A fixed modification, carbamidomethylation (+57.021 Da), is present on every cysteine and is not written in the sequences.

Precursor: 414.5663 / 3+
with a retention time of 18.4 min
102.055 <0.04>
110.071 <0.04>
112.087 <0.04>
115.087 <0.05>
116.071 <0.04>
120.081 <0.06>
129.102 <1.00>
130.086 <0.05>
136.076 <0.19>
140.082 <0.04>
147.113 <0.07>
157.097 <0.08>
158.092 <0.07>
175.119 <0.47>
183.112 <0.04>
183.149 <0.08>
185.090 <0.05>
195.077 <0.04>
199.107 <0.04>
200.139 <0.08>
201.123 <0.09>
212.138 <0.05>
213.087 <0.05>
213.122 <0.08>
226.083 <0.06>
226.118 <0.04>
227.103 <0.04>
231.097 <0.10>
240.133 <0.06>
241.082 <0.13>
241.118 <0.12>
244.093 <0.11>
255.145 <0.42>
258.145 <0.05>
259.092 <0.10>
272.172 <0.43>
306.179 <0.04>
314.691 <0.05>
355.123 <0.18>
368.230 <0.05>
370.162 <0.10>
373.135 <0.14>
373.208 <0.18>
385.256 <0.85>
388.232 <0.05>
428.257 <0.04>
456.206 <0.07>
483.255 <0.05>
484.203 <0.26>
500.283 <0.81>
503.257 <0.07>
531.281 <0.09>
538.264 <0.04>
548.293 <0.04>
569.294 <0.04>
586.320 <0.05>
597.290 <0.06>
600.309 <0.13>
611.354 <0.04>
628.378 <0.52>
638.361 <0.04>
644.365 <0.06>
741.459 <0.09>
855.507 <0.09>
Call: KEENIKDLPR 0.99
Chemical formula: C53H92N16O18; Theoretical neutral mass: 1240.6776 Da; Share of listed intensity explained: 65%; Cleavages seen: 8 of 9; Neutral mass: 1240.677 Da; Order not fixed by the main ion series: K1-E2
What each peak is:
175.12: y1
272.17: y2
385.26: y3
500.28: y4
628.38: y5
314.69: y5^2
741.46: y6
855.51: y7
428.26: y7^2
258.15: b2
158.09: y1-NH3
255.15: y2-NH3
368.23: y3-NH3
483.26: y4-NH3
611.35: y5-NH3
306.18: y5-NH3^2
548.29: y9-H2O^2
240.13: b2-H2O
241.12: b2-NH3
370.16: b3-NH3
185.09: b3-H2O^2
484.20: b4-NH3
597.29: b5-NH3
226.08: internal EN-H2O
231.10: internal EE-CO
241.08: internal EE-H2O
244.09: internal EN
259.09: internal EE
355.12: internal EEN-H2O
373.14: internal EEN
102.06: Imm-E
112.09: Imm-R-NH3

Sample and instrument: Method used for fragmentation: HCD. No biological sample was used; the peptides were synthesised.